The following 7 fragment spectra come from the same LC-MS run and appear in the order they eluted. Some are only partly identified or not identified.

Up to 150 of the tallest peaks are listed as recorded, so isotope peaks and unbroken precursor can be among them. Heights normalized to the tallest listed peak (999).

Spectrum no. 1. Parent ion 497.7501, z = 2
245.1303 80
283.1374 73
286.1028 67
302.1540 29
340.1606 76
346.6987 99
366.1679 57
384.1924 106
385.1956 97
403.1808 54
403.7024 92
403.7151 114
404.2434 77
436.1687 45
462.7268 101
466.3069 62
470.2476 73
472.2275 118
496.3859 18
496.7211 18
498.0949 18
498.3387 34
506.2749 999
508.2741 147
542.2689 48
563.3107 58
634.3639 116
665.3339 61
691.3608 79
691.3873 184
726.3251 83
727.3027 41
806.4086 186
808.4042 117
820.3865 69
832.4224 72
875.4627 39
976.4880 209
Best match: STDGKPFSR - 99%
Calculated monoisotopic mass: 993.4880 Da
Backbone bonds with an ion: 5 of 8
What each peak is: 506.2749 (y4), 806.4086 (y7), 691.3873 (y6), 634.3639 (y5), 403.7151 (y7++), 245.1303 (y4-NH3++), 820.3865 (b8), 286.1028 (b3-H2O)

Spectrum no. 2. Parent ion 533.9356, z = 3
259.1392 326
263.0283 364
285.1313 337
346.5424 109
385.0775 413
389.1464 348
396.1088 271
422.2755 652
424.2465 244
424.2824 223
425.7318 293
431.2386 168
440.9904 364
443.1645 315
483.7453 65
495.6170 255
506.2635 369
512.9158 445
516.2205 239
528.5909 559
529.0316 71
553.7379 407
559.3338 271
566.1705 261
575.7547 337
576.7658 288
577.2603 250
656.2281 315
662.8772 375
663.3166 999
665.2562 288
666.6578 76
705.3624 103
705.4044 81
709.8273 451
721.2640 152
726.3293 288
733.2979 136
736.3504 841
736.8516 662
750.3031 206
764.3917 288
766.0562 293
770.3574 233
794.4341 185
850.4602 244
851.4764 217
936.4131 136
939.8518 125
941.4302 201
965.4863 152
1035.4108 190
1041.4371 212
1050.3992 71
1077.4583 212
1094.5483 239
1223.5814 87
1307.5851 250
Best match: KFTEEDGSFHFKK - 99%
Calculated monoisotopic mass: 1598.7729 Da
Backbone bonds with an ion: 7 of 12
What each peak is: 736.3504 (y12++), 736.8516 (y12++ isotope), 422.2755 (y3), 506.2635 (b4), 259.1392 (b2-NH3), 425.7318 (y7++), 559.3338 (y4), 1307.5851 (b11-H2O), 850.4602 (y7), 1094.5483 (y9), 1041.4371 (b9), 965.4863 (y8), 733.2979 (b6-NH3), 1223.5814 (y10)

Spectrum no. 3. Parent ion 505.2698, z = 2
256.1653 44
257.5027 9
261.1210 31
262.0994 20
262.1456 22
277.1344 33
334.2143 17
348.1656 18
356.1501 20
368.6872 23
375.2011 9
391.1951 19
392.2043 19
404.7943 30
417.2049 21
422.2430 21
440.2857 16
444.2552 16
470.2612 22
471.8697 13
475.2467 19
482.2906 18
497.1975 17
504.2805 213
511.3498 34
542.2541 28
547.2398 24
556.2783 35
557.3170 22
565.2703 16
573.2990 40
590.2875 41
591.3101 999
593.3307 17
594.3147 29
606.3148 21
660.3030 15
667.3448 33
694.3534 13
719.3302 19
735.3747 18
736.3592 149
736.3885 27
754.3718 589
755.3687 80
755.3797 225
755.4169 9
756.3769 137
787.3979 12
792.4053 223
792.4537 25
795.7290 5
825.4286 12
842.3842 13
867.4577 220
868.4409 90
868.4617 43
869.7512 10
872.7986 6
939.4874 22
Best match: AALYSLESR - 99%
Calculated monoisotopic mass: 1008.5240 Da
Backbone bonds with an ion: 4 of 8
What each peak is: 591.3101 (y5), 754.3718 (y6), 755.3797 (y6 isotope), 867.4577 (y7), 736.3592 (y6-H2O), 756.3769 (y6 2nd isotope), 755.3687 (y6 isotope), 256.1653 (b3), 868.4617 (y7 isotope), 573.2990 (y5-H2O), 368.6872 (y6-H2O++), 391.1951 (y3)

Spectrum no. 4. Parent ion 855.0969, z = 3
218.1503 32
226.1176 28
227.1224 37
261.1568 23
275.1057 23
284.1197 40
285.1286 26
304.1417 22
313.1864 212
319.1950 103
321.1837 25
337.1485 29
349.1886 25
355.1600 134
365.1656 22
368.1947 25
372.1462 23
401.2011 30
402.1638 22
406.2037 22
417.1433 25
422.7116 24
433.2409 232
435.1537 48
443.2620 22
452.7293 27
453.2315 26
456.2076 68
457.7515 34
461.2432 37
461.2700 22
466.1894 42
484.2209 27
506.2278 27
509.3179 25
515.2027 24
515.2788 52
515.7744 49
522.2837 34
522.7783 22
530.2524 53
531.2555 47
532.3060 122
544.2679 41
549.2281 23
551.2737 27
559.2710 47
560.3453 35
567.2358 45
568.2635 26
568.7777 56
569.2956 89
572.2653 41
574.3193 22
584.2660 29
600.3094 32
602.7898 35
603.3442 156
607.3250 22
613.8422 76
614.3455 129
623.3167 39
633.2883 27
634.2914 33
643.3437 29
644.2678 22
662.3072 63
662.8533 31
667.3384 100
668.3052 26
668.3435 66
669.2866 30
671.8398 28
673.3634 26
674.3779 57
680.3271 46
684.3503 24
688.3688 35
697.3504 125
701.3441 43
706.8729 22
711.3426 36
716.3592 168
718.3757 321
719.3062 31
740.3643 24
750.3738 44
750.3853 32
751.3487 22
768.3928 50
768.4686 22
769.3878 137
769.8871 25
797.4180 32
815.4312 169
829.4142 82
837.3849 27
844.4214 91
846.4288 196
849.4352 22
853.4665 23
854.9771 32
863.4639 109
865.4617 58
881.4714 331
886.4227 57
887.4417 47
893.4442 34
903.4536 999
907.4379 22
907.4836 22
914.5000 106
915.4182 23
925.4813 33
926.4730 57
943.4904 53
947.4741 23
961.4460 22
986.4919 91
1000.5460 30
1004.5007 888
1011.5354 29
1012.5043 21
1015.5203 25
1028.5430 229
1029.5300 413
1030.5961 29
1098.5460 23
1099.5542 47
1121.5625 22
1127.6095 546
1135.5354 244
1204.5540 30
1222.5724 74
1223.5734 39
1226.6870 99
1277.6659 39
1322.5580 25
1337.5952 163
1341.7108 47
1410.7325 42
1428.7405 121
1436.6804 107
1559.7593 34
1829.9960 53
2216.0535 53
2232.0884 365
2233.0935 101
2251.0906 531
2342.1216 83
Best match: AIQPQETLFVVDSMTGQDAVNTAK - 99%
Calculated monoisotopic mass: 2562.2636 Da
Backbone bonds with an ion: 18 of 23
What each peak is: 903.4536 (y9), 1004.5007 (y10), 1127.6095 (b10), 2251.0906 (y21), 881.4714 (b8), 718.3757 (y7), 1135.5354 (y11), 433.2409 (y4), 1028.5430 (b9), 313.1864 (b3), 846.4288 (y8), 716.3592 (int PQETLF), 1337.5952 (y13), 603.3442 (y6), 355.1600 (int PQE), 532.3060 (y5), 1428.7405 (b13), 863.4639 (b8-H2O), 1436.6804 (y14), 319.1950 (y3), 667.3384 (b6), 1226.6870 (b11), 986.4919 (y10-H2O), 569.2956 (int PQETL), 829.4142 (y8-NH3), 1222.5724 (y12), 456.2076 (int PQET), 668.3435 (b6 isotope), 886.4227 (y9-NH3), 515.2788 (y5-NH3), 768.3928 (b7), 435.1537 (int DSMT), 559.2710 (y11-H2O++), 1341.7108 (b12), 750.3738 (b7-H2O), 701.3441 (y7-NH3), 1410.7325 (b13-H2O), 1223.5734 (y12 isotope), 602.7898 (y12-H2O++), 1559.7593 (b14), 218.1503 (y2), 401.2011 (int VVDS), 1000.5460 (a9), 1204.5540 (y12-H2O), 337.1485 (int PQE-H2O), 226.1176 (int QP), 568.2635 (y11++), 751.3487 (b7-NH3), 849.4352 (p-NH3+++), 402.1638 (int TGQD)

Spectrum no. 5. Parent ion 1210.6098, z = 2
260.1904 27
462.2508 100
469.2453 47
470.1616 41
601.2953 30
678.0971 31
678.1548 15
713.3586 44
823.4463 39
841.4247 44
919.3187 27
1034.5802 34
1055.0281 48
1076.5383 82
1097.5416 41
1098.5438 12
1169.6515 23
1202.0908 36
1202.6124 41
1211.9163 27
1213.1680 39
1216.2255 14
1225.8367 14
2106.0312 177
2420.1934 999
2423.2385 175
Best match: NISPGMQITNESDPLFTISDLK - 60%
What each peak is: 2420.1934 (p), 2106.0312 (y19), 462.2508 (y4), 469.2453 (b5), 841.4247 (b8), 823.4463 (y7), 1202.0908 (p-NH3++), 260.1904 (y2)

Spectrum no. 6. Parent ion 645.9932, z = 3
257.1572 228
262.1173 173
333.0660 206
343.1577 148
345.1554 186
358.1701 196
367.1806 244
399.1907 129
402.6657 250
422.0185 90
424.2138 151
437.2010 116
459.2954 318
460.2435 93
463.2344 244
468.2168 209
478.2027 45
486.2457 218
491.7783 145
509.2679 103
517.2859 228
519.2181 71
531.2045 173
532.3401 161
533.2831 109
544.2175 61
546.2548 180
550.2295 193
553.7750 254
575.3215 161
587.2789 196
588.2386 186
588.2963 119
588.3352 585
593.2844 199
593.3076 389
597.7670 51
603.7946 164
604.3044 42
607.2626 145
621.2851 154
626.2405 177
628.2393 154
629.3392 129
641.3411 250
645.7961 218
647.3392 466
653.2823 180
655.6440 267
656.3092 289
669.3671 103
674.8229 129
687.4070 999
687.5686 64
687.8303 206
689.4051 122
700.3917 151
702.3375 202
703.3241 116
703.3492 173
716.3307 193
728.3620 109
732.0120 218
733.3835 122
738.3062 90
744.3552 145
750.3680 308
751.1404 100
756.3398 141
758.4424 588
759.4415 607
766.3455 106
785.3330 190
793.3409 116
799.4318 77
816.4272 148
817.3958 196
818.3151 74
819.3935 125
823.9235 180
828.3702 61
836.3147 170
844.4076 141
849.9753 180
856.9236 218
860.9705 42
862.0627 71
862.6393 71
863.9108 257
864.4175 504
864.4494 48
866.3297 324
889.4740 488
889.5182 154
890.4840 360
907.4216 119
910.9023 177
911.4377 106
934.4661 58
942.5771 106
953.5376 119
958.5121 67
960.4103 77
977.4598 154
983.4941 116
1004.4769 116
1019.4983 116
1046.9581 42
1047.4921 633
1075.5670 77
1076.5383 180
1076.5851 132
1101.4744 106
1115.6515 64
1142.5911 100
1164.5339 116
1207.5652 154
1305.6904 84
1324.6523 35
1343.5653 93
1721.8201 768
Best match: AAIDNFTQWMAVELAQK - 90%
Calculated monoisotopic mass: 1934.9560 Da
Backbone bonds with an ion: 6 of 16
What each peak is: 687.4070 (y6), 1047.4921 (b9), 758.4424 (y7), 588.3352 (y5), 889.4740 (y8), 593.3076 (y10-H2O++), 890.4840 (y8 isotope), 459.2954 (y4), 468.2168 (b5-NH3), 716.3307 (b7-NH3), 1019.4983 (a9), 1075.5670 (y9)

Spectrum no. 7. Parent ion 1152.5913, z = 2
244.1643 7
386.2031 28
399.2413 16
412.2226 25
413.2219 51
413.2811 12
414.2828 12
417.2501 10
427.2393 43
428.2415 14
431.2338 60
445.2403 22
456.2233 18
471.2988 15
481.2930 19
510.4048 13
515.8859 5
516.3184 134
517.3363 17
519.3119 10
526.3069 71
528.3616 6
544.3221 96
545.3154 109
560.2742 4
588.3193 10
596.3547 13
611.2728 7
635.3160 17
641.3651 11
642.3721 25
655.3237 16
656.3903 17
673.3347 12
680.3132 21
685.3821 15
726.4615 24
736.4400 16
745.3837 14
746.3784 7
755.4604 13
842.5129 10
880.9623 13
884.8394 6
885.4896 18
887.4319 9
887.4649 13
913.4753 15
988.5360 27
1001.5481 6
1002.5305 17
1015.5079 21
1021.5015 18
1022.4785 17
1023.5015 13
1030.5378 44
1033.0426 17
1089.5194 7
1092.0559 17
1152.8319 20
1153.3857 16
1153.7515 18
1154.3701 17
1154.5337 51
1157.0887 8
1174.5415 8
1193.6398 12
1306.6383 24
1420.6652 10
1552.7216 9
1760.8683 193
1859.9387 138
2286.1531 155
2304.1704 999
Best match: MLSIVPLMNGGGLFETGAGGSAPK - 90%
Calculated monoisotopic mass: 2303.1654 Da
Backbone bonds with an ion: 8 of 23
What each peak is: 2304.1704 (p), 1760.8683 (y19), 1859.9387 (y20), 544.3221 (b5), 526.3069 (b5-H2O), 1030.5378 (y22++), 427.2393 (b4-H2O), 445.2403 (b4), 1021.5015 (y11), 885.4896 (b8), 736.4400 (b7-H2O), 428.2415 (b4-H2O isotope), 745.3837 (y9), 641.3651 (b6), 244.1643 (y2)

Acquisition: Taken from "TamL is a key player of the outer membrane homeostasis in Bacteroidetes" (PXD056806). The sample material stems from Flavobacterium johnsoniae. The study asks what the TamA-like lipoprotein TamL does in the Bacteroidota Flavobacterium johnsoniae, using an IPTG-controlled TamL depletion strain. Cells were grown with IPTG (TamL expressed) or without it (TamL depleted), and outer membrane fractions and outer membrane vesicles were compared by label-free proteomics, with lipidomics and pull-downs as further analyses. Sample conditions: medium: CYE medium. For digestion, trypsin was used. The peptides were measured on timsTOF Pro.